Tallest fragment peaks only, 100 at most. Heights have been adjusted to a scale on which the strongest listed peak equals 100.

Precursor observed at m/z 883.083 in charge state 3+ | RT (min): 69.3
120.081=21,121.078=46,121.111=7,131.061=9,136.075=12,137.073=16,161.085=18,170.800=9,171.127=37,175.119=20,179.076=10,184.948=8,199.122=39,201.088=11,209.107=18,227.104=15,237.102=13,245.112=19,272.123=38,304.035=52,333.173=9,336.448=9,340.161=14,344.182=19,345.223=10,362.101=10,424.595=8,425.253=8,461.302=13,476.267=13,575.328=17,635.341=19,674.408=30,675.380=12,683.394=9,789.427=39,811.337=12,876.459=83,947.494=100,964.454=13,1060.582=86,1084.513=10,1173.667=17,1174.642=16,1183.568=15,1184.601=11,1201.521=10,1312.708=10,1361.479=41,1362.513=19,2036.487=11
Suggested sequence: AEAVC(nem)SQDAMDDIILASDVVMVAR (firm, 99%)
Monoisotopic mass: 2646.2339 Da
Intensity explained: 46%
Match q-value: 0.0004
Taxon: Escherichia coli
Labelled peaks: y1 at 175.12 | b2 at 201.09 | b3 at 272.12 | y3 at 345.22 | int(MDD) at 362.10 | y4 at 476.27 | y5 at 575.33 | y6 at 674.41 | y7 at 789.43 | y8 at 876.46 | y9 at 947.49 | y10 at 1060.58 | y11 at 1173.67 | b12 at 1361.48

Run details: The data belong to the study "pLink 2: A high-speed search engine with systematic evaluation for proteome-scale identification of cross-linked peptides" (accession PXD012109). Organism of origin: Escherichia coli. Sample details: material: periplasmic proteins; medium: M9 medium; mixed: unlabeled and 15N-labeled cells; fraction: 7. The sample was digested using trypsin. Recorded with HCD fragmentation (instrument: Q Exactive).